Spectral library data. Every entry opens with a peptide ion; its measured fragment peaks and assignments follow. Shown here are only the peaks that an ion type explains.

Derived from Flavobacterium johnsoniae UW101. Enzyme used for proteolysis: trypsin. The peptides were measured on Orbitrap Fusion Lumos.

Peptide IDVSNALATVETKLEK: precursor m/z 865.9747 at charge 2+
147.111 <175> y1
187.106 <277> int VS
201.122 <418> a2
229.117 <999> b2
273.118 <522> int SNA
301.149 <257> int VSN
330.165 <258> int TVE
372.185 <284> int VSNA
600.297 <353> b6
618.379 <541> y5
846.491 <316> y7
947.531 <401> y8
1018.571 <906> y9
1131.653 <542> y10
1403.767 <387> y13
ID confidence: 0.99

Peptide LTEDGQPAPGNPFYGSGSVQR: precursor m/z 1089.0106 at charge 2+
169.096 <83> int PA
175.118 <80> y1
197.127 <76> b2-H2O
215.138 <90> b2
269.124 <177> int PGN
301.114 <209> int DGQ
459.206 <105> b4
546.295 <109> y5
683.326 <183> y13(2+)
690.350 <344> y7
853.412 <299> y8
1000.484 <104> y9
1097.532 <809> y10
1365.646 <999> y13
1533.731 <692> y15
1534.739 <753> y15 iso1
ID confidence: 0.99

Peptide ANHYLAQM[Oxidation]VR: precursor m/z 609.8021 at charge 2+
136.075 <123> imm Y
169.060 <60> b2-NH3
175.118 <215> y1
224.113 <72> int NH-CO
252.108 <306> int NH
273.133 <137> int HY-CO
295.149 <68> a3
301.129 <210> int HY
305.134 <345> b3-H2O
306.118 <331> b3-NH3
323.145 <766> b3
458.211 <112> a4
469.182 <148> b4-NH3
485.266 <343> y8-CH4SO(2+)
486.207 <225> b4
517.263 <464> y8(2+)
549.279 <111> y4
556.317 <401> y5-CH4SO
571.298 <54> a5
577.804 <183> precursor-CH4SO(2+)
582.263 <86> b5-NH3
599.289 <86> b5
601.288 <158> precursor-NH3(2+)
620.316 <426> y5
669.401 <999> y6-CH4SO
733.399 <752> y6
832.464 <994> y7-CH4SO
896.461 <718> y7
969.523 <141> y8-CH4SO
1033.517 <78> y8
ID confidence: 0.99

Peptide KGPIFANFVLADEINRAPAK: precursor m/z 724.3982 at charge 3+
169.096 <170> b2-NH3
186.086 <205> int AN
186.123 <107> b2
228.133 <113> int IN
268.164 <102> int GPI
315.202 <283> y3
333.155 <129> int FAN
386.239 <135> y4
513.276 <117> int EINR
614.362 <134> b6
656.382 <323> y6
711.378 <235> b7-NH3
728.406 <688> b7
769.465 <412> y7
858.448 <135> b8-NH3
875.474 <999> b8
898.505 <632> y8
974.540 <619> b9
996.505 <144> y9-NH3
1013.531 <688> y9
1084.571 <839> y10
1180.627 <184> y11-NH3
1197.652 <954> y11
1296.716 <269> y12
1443.779 <114> y13
ID confidence: 0.99

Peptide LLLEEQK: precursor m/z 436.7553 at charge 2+
101.070 <48> imm Q
129.101 <343> y1-H2O
130.085 <164> y1-NH3
147.112 <252> y1
199.179 <999> a2
215.138 <115> int LE-CO
227.174 <372> b2
240.096 <57> int EQ-H2O
241.081 <51> int EE-H2O
243.133 <193> int LE
257.159 <118> y2-H2O
258.108 <93> int EQ
258.143 <157> y2-NH3
259.091 <39> int EE
275.170 <226> y2
372.174 <77> int LEE
386.201 <377> y3-H2O
404.212 <176> y3
500.234 <110> int LEEQ
515.244 <69> y4-H2O
533.254 <243> y4
628.332 <46> y5-H2O
629.312 <92> y5-NH3
646.338 <960> y5
759.420 <305> y6
ID confidence: 0.99

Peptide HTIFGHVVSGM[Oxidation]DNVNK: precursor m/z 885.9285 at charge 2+
147.112 <89> y1
195.087 <316> int GH
211.118 <95> a2
221.102 <129> b2-H2O
239.113 <999> b2
243.144 <79> y2-H2O
244.128 <156> y2-NH3
261.154 <678> y2
294.155 <117> int GHV
342.155 <116> int FGH
352.195 <193> b3
360.222 <143> y3
393.223 <98> int GHVV
441.225 <118> int FGHV
474.266 <158> y4
481.253 <90> b4-H2O
499.262 <114> b4
556.286 <156> b5
589.289 <86> y5
608.297 <91> y11(2+)
665.346 <269> a6
675.332 <173> b6-H2O
693.345 <281> b6
729.347 <100> y7-CH4SO
764.416 <182> a7
774.399 <134> b7-H2O
792.412 <275> b7
816.380 <205> y8-CH4SO
853.929 <147> precursor-CH4SO(2+)
873.471 <114> b8-H2O
880.377 <132> y8
891.479 <265> b8
915.445 <187> y9-CH4SO
916.451 <200> y9-CH4SO iso1
979.439 <112> y9
980.446 <134> y9 iso1
1014.514 <149> y10-CH4SO
1151.568 <121> y11-CH4SO
1208.592 <232> y12-CH4SO
1272.588 <91> y12
1347.634 <91> b13-CH4SO
1348.628 <98> b13-CH4SO iso1
1355.656 <77> y13-CH4SO
1356.660 <81> y13-CH4SO iso1
1468.747 <100> y14-CH4SO
ID confidence: 0.99